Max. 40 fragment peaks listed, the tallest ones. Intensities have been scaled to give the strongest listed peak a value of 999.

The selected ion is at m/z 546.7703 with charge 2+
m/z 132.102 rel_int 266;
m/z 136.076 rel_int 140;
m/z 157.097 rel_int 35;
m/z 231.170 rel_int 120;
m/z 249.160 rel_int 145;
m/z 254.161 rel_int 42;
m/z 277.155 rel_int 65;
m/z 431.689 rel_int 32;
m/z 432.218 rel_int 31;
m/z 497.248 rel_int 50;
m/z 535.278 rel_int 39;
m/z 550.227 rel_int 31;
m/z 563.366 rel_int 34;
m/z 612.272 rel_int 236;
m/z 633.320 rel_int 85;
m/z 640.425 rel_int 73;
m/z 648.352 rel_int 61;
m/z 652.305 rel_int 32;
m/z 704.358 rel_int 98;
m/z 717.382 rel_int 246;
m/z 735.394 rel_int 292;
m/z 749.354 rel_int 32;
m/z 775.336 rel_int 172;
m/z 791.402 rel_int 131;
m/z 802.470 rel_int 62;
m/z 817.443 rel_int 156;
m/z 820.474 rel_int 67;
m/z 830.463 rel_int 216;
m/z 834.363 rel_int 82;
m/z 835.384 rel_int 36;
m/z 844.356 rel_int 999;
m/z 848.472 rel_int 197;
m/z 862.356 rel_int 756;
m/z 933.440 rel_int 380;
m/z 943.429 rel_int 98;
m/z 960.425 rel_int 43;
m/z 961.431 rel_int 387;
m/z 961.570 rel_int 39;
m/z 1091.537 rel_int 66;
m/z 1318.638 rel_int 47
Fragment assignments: y1 132.102; y2 231.170; b2 254.161; b4 497.248; b5 612.272; b6 775.336; b7++ 431.689; b8 961.431; b7-H2O 844.356; b8-H2O 943.429; a8 933.440; immonium Y 136.076
Matches: {"RPQDDYSVL": 0.99}
Modified residues: none | Elemental formula: C47H73N13O17 | Intensity explained: 48% | Precursor neutral mass: 1091.526 Da | Stretches of unproven order: R1-P2, Q3-D4

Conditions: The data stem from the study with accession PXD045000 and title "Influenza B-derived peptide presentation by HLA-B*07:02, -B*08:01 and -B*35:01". Sample origin: Homo sapiens. Recorded for this sample: strain: C1R.B*07:02; material: B-lymphoblastoid cells; genotype: transfected with HLA-B*07:02; treatment: uninfected; extract: HLA class I peptides immunopurified with W6/32 antibody; fraction: pool 5. No digest: the peptides were measured without adding a protease. For these measurements the instrument was Q Exactive.